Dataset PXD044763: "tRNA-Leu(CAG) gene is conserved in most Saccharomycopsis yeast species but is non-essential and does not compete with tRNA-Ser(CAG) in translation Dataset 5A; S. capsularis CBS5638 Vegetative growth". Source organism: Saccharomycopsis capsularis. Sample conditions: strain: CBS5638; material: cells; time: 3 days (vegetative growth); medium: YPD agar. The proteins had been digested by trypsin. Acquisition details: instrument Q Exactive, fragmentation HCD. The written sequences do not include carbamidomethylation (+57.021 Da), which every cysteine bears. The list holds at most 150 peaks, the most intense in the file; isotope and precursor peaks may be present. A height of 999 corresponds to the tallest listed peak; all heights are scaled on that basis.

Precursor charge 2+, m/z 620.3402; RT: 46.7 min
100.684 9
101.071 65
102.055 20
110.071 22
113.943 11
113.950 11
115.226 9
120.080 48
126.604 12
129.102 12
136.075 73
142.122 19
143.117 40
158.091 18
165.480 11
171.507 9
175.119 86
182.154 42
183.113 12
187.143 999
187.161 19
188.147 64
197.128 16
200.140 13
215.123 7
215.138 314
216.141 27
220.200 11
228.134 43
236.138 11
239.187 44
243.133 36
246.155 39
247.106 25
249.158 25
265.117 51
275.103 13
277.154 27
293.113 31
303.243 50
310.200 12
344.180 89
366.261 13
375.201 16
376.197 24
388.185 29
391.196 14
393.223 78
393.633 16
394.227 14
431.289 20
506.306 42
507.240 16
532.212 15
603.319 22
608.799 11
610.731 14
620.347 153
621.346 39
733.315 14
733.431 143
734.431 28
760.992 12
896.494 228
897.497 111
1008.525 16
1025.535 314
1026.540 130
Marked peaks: 187.143 a(2) | 215.138 b(2) | 1025.535 y(8) | 896.494 y(7) | 733.431 y(6) | 1026.540 y(8) isotope | 897.497 y(7) isotope | 344.180 b(3) | 175.119 y(1) | 393.223 y(3) | 136.075 immonium Y | 188.147 a(2) isotope | 265.117 internal EY-CO | 120.080 immonium F | 228.134 internal LN | 506.306 y(4) | 246.155 y(2) | 243.133 internal LE | 293.113 internal EY | 734.431 y(6) isotope | 216.141 b(2) isotope | 277.154 internal YL | 249.158 internal YL-CO | 376.197 y(3)-NH3 | 603.319 y(5)-NH3 | 102.055 immonium E | 158.091 y(1)-NH3 | 375.201 internal NIF | 507.240 b(4) | 197.128 b(2)-H2O | 394.227 y(3) isotope | 391.196 internal YLN | 200.140 internal LN-CO | 275.103 internal EY-H2O
Putative peptide: TLEYLNIFAR [99%]
Mods: none
Theoretical neutral mass: 1238.6659 Da
Precursor mass error: -0.1 ppm
Backbone bonds with an ion: 7 of 9
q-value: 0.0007
Precursor neutral mass: 1238.666 Da
Order taken from the database: T1-L2, L5-N6